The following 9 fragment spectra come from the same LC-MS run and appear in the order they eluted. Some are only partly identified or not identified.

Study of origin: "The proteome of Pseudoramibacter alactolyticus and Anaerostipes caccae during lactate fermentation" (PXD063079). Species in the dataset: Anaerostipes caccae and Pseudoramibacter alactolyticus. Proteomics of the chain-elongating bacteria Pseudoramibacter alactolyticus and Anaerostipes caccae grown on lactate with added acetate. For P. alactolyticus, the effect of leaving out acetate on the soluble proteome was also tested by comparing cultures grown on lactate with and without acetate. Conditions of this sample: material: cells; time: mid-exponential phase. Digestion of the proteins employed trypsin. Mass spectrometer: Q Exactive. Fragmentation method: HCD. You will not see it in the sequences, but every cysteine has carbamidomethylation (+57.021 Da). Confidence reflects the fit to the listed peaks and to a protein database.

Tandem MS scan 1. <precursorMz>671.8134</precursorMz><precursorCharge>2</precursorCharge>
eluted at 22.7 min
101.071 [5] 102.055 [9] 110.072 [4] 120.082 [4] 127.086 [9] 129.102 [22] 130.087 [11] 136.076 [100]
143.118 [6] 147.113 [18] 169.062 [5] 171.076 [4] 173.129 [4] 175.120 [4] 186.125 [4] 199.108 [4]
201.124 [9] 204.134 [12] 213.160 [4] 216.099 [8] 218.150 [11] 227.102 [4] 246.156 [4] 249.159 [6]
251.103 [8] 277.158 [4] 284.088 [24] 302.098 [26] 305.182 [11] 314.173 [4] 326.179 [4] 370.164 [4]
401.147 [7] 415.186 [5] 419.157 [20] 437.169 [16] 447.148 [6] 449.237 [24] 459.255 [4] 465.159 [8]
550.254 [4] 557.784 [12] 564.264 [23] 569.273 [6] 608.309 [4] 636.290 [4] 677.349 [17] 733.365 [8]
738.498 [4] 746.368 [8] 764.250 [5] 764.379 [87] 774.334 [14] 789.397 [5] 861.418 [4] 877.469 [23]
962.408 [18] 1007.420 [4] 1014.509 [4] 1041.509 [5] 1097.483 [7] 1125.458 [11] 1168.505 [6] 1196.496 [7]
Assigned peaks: y(1) 147.113; y(2) 204.134; y(3) 305.182; y(5) 449.237; y(6) 564.264; y(7) 677.349; y(8) 764.379; y(9) 877.469; b(3) 302.098; b(4) 465.159; y(1)-H2O 129.102; y(1)-NH3 130.087; y(2)-H2O 186.125; y(8)-H2O 746.368; y(11)-H2O++ 569.273; b(2)-H2O 169.062; b(3)-H2O 284.088; b(4)-H2O 447.148; a(1) 102.055; a(4) 437.169; int(IS-CO) 173.129; int(IS) 201.124; Y immonium 136.076
Assignment: EGDYISIDGSTGK as its M+1 isotope (prob. 0.99)
Molecular formula: C56H88N14O24
Intensity explained: 64%

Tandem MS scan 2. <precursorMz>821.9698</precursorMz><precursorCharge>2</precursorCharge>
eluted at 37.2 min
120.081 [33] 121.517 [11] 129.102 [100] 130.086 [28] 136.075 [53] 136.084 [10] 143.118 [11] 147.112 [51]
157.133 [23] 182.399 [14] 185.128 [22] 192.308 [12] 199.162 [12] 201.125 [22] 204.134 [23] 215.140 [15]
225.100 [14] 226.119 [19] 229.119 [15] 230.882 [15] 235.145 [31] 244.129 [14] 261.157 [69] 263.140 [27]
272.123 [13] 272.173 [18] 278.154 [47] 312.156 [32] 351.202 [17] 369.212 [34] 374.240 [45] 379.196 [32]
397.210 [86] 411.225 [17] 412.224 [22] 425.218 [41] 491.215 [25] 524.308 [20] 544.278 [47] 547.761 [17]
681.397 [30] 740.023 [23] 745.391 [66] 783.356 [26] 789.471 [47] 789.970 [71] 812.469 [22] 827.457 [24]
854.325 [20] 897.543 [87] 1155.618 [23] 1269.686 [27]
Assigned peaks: y(1) 147.112; y(2) 204.134; y(3) 261.157; y(4) 374.240; y(9) 897.543; b(7) 745.391; b(11) 1155.618; y(1)-H2O 129.102; y(1)-NH3 130.086; y(3)-NH3 244.129; b(7)-CH4SO 681.397; precursor-CH4SO++ 789.471; precursor-H2O++ 812.469; int(PVD) 312.156; int(VPVD) 411.225; int(PVDVI) 524.308; precursor-CH4SO++ isotope 789.970
Assignment: KLAEM[Oxidation]GVPVDVIIGGK as its M+1 isotope (prob. 0.90)
Molecular formula: C73H128N18O22S
Intensity explained: 46%

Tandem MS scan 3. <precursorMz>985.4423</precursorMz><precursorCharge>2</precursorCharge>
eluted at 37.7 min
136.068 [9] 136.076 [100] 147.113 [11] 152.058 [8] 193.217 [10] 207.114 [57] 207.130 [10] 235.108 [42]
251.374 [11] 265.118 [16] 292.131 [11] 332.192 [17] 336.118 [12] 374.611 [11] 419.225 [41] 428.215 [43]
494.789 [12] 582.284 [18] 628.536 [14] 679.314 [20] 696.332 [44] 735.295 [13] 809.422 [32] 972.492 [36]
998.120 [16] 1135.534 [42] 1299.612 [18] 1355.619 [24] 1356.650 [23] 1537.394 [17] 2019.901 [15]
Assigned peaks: y(1) 147.113; y(3) 332.192; y(4) 419.225; y(5) 582.284; y(6) 696.332; y(7) 809.422; y(8) 972.492; y(9) 1135.534; y(11) 1355.619; b(2) 235.108; y(6)-NH3 679.314; a(2) 207.114; int(YT) 265.118; int(DGY) 336.118; Y immonium 136.076
Assignment: AYYTDGYYYINYSGQK as its M+1 isotope (prob. 0.99)
Molecular formula: C93H121N19O29
Intensity explained: 68%

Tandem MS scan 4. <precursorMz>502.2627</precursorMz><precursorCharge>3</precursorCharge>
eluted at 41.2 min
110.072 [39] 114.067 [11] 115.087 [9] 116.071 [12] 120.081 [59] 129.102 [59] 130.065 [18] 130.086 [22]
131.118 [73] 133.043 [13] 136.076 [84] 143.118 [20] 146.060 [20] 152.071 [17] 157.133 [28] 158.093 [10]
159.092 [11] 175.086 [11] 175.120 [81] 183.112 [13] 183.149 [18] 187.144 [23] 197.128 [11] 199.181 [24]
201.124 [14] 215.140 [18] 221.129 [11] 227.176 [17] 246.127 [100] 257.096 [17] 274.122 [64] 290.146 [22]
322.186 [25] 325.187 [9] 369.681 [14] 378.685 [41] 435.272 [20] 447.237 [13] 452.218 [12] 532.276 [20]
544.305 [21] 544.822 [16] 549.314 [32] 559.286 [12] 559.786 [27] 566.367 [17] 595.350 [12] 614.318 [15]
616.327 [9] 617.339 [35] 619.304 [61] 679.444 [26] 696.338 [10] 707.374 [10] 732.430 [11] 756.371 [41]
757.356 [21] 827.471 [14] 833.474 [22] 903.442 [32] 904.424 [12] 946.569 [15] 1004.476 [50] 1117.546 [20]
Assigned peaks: y(1) 175.120; y(2) 290.146; y(4) 532.276; y(5) 619.304; y(6) 756.371; y(6)++ 378.685; y(7) 903.442; y(7)++ 452.218; y(8) 1004.476; y(9) 1117.546; y(9)++ 559.286; b(2) 274.122; y(1)-NH3 158.093; y(6)-H2O++ 369.681; a(2) 246.127; int(SL-H2O) 183.112; int(IT-CO) 187.144; int(IT-H2O) 197.128; int(II-CO) 199.181; int(SL) 201.124; int(IT) 215.140; int(II) 227.176; H immonium 110.072; F immonium 120.081; C(cam) immonium 133.043; y(9)++ isotope 559.786
Assignment: LCIITFHSLEDR as its M+1 isotope (prob. 0.99)
Molecular formula: C66H106N18O20S
Intensity explained: 51%

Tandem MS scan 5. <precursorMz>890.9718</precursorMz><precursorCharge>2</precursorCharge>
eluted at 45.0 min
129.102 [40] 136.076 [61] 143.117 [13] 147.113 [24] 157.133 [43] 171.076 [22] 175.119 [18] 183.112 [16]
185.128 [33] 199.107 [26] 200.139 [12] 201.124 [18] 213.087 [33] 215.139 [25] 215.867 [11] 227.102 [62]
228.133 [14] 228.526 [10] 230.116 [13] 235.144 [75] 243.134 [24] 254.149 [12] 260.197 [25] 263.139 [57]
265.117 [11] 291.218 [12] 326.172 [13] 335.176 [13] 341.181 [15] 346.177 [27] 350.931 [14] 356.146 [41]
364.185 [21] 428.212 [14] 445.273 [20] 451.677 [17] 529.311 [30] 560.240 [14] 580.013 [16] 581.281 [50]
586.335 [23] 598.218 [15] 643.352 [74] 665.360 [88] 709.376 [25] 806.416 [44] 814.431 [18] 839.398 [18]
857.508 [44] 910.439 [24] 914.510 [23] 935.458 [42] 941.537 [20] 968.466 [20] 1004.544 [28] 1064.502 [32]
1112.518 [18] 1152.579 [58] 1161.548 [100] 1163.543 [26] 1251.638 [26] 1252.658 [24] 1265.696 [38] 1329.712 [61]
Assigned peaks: y(1) 147.113; y(2) 260.197; y(5) 445.273; y(9) 857.508; y(10) 1004.544; y(13) 1329.712; y(13)++ 665.360; b(2) 263.139; b(3) 364.185; y(1)-H2O 129.102; b(3)-H2O 346.177; a(2) 235.144; int(LGG) 228.133; int(PDI) 326.172; Y immonium 136.076
Assignment: VYTSPDIM[Oxidation]GIELGGALK as its M+1 isotope (prob. 0.99)
Molecular formula: C79H130N18O26S
Intensity explained: 31%

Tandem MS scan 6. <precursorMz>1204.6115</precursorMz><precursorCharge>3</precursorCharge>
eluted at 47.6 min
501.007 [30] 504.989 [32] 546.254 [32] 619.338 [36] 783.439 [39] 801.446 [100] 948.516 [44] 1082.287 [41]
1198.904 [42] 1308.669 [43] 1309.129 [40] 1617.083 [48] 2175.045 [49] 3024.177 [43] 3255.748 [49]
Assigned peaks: y(7) 801.446; y(8) 948.516; b(5) 619.338; b(11) 1308.669; y(7)-H2O 783.439
Assignment: TLFKEFAENEVKPLAQDVDETEQFPKETAQK as its M+2 isotope (prob. 0.50); or another sequence or form (prob. 0.50)

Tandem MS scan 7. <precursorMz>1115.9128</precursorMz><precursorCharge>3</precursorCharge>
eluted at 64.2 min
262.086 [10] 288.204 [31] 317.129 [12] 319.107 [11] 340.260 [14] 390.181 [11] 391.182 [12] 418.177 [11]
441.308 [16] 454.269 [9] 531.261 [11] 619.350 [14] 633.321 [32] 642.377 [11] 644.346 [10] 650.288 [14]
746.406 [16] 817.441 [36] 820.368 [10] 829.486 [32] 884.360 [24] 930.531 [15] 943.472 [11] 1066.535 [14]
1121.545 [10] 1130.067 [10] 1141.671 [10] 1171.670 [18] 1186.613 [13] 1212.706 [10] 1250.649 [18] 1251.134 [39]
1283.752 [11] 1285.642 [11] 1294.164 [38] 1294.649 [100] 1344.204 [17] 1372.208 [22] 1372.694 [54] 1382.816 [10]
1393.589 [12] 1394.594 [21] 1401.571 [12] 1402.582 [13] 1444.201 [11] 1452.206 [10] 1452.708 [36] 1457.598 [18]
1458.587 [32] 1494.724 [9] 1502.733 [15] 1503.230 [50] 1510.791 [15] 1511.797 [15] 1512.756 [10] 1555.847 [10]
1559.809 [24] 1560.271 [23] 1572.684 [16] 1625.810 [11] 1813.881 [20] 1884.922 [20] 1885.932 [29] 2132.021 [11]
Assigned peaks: y(3) 391.182; y(5) 633.321; y(6) 746.406; y(7) 817.441; y(8) 930.531; y(10) 1171.670; y(13) 1510.791; y(14) 1625.810; y(16) 1813.881; y(17) 1884.922; y(20)++ 1130.067; y(21)++ 1186.613; y(23)++ 1250.649; y(24)++ 1294.164; y(26)++ 1372.208; y(27)++ 1452.206; y(28)++ 1502.733; b(3) 340.260; b(4) 441.308; y(20)-NH3++ 1121.545; y(24)-NH3++ 1285.642; int(CGV) 317.129; int(TCG) 319.107; int(TCGV) 418.177; y(27)++ isotope 1452.708; y(28)++ isotope 1503.230; y(13) isotope 1511.797; y(17) isotope 1885.932
Assignment: LIITCGVSGAIQFVAGMDHSDQIIAINKDEK as its M+2 isotope (prob. 0.99)
Molecular formula: C145H239N39O47S2
Intensity explained: 44%

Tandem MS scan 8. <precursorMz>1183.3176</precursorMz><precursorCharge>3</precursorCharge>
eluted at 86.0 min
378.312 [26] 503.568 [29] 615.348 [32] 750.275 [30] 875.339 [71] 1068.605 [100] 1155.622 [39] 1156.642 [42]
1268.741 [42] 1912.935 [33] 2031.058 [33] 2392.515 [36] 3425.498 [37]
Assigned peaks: y(6) 615.348; y(11) 1068.605; y(12) 1155.622; y(13) 1268.741
Assignment: EIPLILGELTPGAEEEFDLLVLSPGISVNAPVSK as its M+1 isotope (prob. 0.60); or another sequence or form (prob. 0.40)

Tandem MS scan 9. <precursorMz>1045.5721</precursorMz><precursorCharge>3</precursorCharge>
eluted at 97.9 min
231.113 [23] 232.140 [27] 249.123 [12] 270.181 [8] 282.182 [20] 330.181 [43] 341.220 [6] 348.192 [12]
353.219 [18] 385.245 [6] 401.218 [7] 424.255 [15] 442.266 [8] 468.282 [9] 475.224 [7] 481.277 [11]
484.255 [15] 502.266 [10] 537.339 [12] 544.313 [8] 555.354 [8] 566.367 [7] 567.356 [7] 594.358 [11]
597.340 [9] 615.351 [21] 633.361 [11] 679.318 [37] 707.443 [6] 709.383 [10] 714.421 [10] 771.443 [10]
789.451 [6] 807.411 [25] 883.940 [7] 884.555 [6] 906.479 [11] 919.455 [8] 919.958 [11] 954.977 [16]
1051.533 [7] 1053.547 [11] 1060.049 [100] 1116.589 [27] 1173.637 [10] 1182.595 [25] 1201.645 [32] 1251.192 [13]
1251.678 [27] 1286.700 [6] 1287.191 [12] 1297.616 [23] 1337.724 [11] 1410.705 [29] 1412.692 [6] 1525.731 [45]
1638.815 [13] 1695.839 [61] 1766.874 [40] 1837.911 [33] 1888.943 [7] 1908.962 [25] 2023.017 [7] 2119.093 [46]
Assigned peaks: y(2) 232.140; y(4) 475.224; y(6) 679.318; y(7) 807.411; y(8) 906.479; y(9) 1053.547; y(10) 1182.595; y(11) 1297.616; y(12) 1410.705; y(13) 1525.731; y(14) 1638.815; y(15) 1695.839; y(16) 1766.874; y(16)++ 883.940; y(17) 1837.911; y(17)++ 919.455; y(18) 1908.962; y(18)++ 954.977; y(20) 2119.093; y(20)++ 1060.049; y(21)++ 1116.589; y(23)++ 1201.645; y(25)++ 1286.700; b(2) 249.123; b(3) 348.192; b(6) 633.361; b(8) 789.451; y(20)-NH3++ 1051.533; b(2)-H2O 231.113; b(3)-H2O 330.181; b(5)-H2O 544.313; b(6)-H2O 615.351; b(7)-H2O 714.421; b(8)-H2O 771.443; int(VGL) 270.181; int(PIA) 282.182; int(AVGL) 341.220; int(PIAA) 353.219; int(VLTA) 385.245; int(PIAAA) 424.255; int(PIAAAG) 481.277; y(17)++ isotope 919.958; y(25)++ isotope 1287.191
Assignment: FTVLTAVGLLPIAAAGIDIDEFVKGFQDGR as its M+1 isotope (prob. 0.99)
Molecular formula: C145H229N35O42
Intensity explained: 82%